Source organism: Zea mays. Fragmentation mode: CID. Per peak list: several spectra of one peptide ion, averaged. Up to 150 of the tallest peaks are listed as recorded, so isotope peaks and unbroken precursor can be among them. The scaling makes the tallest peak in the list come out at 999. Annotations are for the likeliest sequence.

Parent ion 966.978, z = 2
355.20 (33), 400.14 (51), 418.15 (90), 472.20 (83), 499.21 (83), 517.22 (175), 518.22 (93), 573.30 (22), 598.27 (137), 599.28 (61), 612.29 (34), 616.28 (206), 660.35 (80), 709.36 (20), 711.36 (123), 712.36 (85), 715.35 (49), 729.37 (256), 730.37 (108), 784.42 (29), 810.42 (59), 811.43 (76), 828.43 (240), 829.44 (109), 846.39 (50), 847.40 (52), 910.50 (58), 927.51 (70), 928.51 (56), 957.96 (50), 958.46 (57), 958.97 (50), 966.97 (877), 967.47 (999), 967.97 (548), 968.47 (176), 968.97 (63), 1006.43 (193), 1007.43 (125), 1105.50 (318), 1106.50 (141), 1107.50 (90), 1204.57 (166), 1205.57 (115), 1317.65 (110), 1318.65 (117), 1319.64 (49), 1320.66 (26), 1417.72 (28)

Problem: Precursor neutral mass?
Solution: 1931.941 Da, from (m/z − 1.00728) × 2.

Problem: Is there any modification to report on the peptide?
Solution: Yes, it has carbamidomethylation on C11.

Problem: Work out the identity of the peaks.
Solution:
y3: 355.20
b5-H2O: 400.14
b5: 418.15
b6-H2O: 499.21
b6: 517.22
b6 isotope: 518.22
y5: 573.30
b7-H2O: 598.27
b7-H2O isotope: 599.28
b7: 616.28
y6: 660.35
b8-H2O: 711.36
b8-H2O isotope: 712.36
b8: 729.37
b8 isotope: 730.37
b9-H2O: 810.42
b9: 828.43
b9 isotope: 829.44
y8: 846.39
y8 isotope: 847.40
b10: 927.51
b10 isotope: 928.51
p-H2O++: 957.96
p-H2O++ isotope: 958.46
p-H2O++ 2nd isotope: 958.97
p++: 966.97
p++ isotope: 967.47
p++ 2nd isotope: 967.97
p++ 3rd isotope: 968.47
y9: 1006.43
y9 isotope: 1007.43
y10: 1105.50
y10 isotope: 1106.50
y10 2nd isotope: 1107.50
y11: 1204.57
y11 isotope: 1205.57
y12: 1317.65
y12 isotope: 1318.65
y12 2nd isotope: 1319.64
y12 3rd isotope: 1320.66

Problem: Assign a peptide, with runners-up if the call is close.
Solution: GTGSDVVLVVC(cam)GESFAAHK, 99%

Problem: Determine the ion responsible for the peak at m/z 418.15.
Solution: Peak at m/z 418.15, assigned b5: the first 5 residues (GTGSD), charge 1+.

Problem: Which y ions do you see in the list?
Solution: y3, y5, y6, y8, y9, y10, y11 and y12.

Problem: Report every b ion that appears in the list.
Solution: b5, b6, b7, b8, b9 and b10.